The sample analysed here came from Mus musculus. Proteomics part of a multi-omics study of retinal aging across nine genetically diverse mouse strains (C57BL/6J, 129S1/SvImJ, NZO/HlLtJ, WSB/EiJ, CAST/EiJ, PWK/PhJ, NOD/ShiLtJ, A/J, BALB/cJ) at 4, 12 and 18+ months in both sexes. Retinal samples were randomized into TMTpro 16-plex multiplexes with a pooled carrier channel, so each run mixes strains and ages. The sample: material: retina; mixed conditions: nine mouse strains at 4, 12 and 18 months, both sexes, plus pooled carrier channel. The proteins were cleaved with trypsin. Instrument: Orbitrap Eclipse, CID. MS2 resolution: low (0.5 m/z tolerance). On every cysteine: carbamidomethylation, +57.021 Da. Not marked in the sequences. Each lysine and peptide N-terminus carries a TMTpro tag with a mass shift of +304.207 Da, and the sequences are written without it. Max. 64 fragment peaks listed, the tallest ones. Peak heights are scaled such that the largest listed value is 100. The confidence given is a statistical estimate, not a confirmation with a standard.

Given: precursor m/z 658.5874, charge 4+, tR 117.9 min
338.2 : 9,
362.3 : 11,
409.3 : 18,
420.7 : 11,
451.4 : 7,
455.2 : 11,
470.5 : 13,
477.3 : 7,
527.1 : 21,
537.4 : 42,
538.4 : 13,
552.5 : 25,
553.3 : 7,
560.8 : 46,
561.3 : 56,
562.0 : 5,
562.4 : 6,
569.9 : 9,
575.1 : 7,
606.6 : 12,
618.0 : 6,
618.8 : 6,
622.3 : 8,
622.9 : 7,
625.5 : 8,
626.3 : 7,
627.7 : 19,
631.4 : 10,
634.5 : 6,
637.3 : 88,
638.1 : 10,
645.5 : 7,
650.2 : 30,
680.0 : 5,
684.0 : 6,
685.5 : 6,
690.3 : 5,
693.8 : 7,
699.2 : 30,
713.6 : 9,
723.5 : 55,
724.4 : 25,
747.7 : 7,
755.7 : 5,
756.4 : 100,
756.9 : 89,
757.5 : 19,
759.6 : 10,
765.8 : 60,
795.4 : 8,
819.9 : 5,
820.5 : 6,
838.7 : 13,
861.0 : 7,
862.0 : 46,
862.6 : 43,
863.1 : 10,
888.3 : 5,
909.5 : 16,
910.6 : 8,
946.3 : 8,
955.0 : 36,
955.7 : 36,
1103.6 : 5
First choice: GDILHVISQEDPNWWQAYR (firm)
Modified residues: only the fixed ones | Calculated mass: 2630.3202 Da | Backbone bonds with an ion: 13 of 18 | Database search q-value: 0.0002 | Measured neutral mass: 2630.320 Da
Labelled peaks: y2 338.2 | b1 362.3 | y3 409.3 | b5++ 420.7 | b6++ 470.5 | b2 477.3 | b7++ 527.1 | y4 537.4 | y4 13C 538.4 | y8++ 560.8 | b9-H2O++ 625.5 | b9++ 634.5 | b4-H2O 685.5 | b10++ 699.2 | y5 723.5 | y5 13C 724.4 | b11++ 756.4 | b13++ 862.0 | y6 909.5 | y6 13C 910.6 | b14-H2O++ 946.3 | b14++ 955.0